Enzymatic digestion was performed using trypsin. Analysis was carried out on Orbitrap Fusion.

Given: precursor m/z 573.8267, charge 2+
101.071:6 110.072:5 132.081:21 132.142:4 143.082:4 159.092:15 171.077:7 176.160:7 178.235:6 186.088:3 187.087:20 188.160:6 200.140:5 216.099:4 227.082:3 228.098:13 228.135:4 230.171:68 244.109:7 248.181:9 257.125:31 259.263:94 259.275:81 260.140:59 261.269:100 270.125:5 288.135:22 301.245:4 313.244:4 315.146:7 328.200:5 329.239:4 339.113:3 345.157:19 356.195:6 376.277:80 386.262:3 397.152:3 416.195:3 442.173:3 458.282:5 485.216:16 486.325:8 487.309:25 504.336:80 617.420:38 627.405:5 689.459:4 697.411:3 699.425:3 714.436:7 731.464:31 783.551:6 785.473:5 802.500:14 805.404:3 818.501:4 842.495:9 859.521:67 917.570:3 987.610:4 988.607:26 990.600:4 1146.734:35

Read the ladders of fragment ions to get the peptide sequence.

The precursor ion (m/z 573.8267, charge 2+) has a neutral mass of 1145.639 Da.

y ladder, read from the C-terminal end, beginning with water plus a proton (19.018):
y1 376.277: +357.259 = K(+229.16)
y2 504.336: +128.059 = Q
y3 617.420: +113.084 = L/I
y4 731.464: +114.044 = N
y5 802.500: +71.036 = A
y6 859.521: +57.021 = G
Final y -> MH+: 287.13 = a gap (could be M + R, or T + W, in either order)

Here is the b series, read from the N-terminus and starting from a proton (1.007):
b2 288.135: +287.128 = a gap (could be M + R, or T + W, in either order)
b3 345.157: +57.022 = G
b4 416.195: +71.038 = A

Together the steps give {287.128}GANLQK(tmt), with each open stretch written as its mass. Any L could be I.

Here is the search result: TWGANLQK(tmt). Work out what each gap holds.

TW accounts for the 287.128 gap (calc. 287.127).
The whole peptide comes to 1145.640 Da, against 1145.639 measured.

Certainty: 0.99
Interpreted peaks: imm(Q) = 101.071, imm(W) = 159.092, internal AN = 186.088, internal NL-28 = 200.140, internal NL = 228.135, tag ion = 230.171, internal WG = 244.109, a2 = 260.140, b2-18 = 270.125, b2 = 288.135, internal WGA = 315.146, b3 = 345.157, internal NLQ = 356.195, y1 = 376.277, b4 = 416.195, y2-18 = 486.325, y2-17 = 487.309, y2 = 504.336, y3 = 617.420, y4-17 = 714.436, y4 = 731.464, y5-17 = 785.473, y5 = 802.500, y6-17 = 842.495, y6 = 859.521